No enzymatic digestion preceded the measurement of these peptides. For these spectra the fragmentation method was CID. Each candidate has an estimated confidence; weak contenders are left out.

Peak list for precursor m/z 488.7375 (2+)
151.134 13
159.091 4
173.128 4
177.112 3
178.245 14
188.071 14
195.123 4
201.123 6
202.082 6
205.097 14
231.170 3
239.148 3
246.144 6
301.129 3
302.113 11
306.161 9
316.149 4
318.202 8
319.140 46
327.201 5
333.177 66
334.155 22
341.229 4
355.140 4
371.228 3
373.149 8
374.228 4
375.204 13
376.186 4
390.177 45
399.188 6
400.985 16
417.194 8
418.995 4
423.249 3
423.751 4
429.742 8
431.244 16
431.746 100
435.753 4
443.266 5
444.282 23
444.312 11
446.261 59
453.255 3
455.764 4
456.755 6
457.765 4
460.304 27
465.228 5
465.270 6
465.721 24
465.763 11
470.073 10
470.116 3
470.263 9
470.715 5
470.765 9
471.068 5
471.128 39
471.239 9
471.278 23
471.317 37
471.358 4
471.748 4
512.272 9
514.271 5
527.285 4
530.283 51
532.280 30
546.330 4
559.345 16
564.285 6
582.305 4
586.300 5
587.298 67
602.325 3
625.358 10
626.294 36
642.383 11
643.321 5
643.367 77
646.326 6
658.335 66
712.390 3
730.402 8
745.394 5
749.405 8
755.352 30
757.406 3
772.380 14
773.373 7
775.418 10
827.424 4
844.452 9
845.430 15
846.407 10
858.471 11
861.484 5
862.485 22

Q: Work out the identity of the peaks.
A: 205.097 y1, 319.140 y2, 390.177 y3, 586.300 y5, 643.321 y6, 334.155 b2, 587.298 b5, 658.335 b6, 772.380 b7, 301.129 y2-H2O, 302.113 y2-NH3, 373.149 y3-NH3, 626.294 y6-NH3, 755.352 b7-NH3, 306.161 a2, 159.091 imm(W)

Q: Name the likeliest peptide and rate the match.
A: FWGPVANW, very strong, 99%
Another precursor seems to contribute: SLSEILSNI, 2+, precursor 488.27. Ions: 201.123 b2, 246.144 y2, 333.177 y3, 446.261 y4, 530.283 b5, 559.345 y5, 643.367 b6, 730.402 b7, 775.418 y7